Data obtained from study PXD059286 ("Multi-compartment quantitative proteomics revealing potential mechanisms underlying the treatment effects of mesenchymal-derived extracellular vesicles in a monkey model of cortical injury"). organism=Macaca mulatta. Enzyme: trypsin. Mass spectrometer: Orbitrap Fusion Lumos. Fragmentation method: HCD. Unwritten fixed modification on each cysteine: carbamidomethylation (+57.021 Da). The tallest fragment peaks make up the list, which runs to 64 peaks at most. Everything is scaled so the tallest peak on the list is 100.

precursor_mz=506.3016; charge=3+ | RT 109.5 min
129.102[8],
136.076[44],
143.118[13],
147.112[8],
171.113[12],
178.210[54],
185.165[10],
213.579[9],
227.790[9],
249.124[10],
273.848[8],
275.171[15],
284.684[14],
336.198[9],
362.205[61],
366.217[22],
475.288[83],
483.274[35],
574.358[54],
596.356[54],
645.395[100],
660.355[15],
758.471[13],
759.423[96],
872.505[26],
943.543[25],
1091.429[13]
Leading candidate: VVHFIYIAVLSQK
ID confidence: almost certain
Mods: none
Formula: C74H117N17O17
Calculated monoisotopic mass: 1515.8813 Da
Mass error: +1.1 ppm
Share of listed intensity explained: 79%
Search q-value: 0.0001
Measured neutral mass: 1515.883 Da
Residues the ladder does not order: V1-F4
Assigned peaks:
  147.112 y1
  275.171 y2
  362.205 y3
  475.288 y4
  574.358 y5
  645.395 y6
  758.471 y7
  483.274 b4
  596.356 b5
  759.423 b6
  872.505 b7
  943.543 b8
  129.102 y1-H2O
  143.118 int. AV-CO
  171.113 int. AV
  136.076 imm. Y